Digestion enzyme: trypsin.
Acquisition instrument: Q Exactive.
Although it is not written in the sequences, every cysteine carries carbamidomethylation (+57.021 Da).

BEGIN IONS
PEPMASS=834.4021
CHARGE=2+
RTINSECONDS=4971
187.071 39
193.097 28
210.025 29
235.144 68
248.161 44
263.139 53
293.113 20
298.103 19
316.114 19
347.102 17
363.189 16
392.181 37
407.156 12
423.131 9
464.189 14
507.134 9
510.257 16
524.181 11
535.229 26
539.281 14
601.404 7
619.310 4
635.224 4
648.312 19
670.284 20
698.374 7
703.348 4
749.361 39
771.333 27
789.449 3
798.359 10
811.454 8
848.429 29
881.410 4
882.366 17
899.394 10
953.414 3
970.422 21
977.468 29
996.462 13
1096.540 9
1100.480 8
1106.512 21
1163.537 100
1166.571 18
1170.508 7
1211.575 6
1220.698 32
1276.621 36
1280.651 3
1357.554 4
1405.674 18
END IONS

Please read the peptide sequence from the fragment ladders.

The neutral mass is 1666.790 Da for the 2+ precursor at m/z 834.4021.

y ladder as read from the C-terminus, with water plus a proton (19.018) as the base:
y ion 464.189: +445.171 = residues not identified by this step
y ion 535.229: +71.040 = A
y ion 648.312: +113.083 = L/I
y ion 749.361: +101.049 = T
y ion 848.429: +99.068 = V
y ion 977.468: +129.039 = E
y ion 1106.512: +129.044 = E
y ion 1163.537: +57.025 = G
y ion 1276.621: +113.084 = L/I
y ion 1405.674: +129.053 = E
Whole peptide (MH+) minus the last y ion: 262.12 = possibly V + Y (order not shown)

Start at 1.007 (a proton) and follow the b series from the N-terminus:
b2 263.139: +262.132 = possibly V + Y (order not shown)
b3 392.181: +129.042 = E

What the steps support is <262.132>ELGEEVTLA<445.171>; they leave the rest open. Leu and Ile weigh the same, so both are written L.

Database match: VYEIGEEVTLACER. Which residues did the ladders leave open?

VY weighs 262.132, for the gap of 262.132.
C(cam)ER weighs 445.174, for the gap of 445.171.
Total: 1666.787 Da calculated, 1666.790 Da from the precursor.

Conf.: 0.99
Labelled peaks:
1163.537  y10
235.144  a2
263.139  b2
749.361  y6
187.071  int. GE
392.181  b3
1276.621  y11
848.429  y7
977.468  y8
535.229  y4
1106.512  y9
293.113  int. YE
316.114  int. GEE
298.103  int. GEE-H2O
648.312  y5
1405.674  y12
464.189  y3
Likely also present: GYGEVLTTCCGEAEAQTCFDTK [z=3] - y2 248.161, y3 363.189, b4 407.156, y4 510.257, b6 619.310, y5 670.284, y6 771.333, y7 899.394, y10 1170.508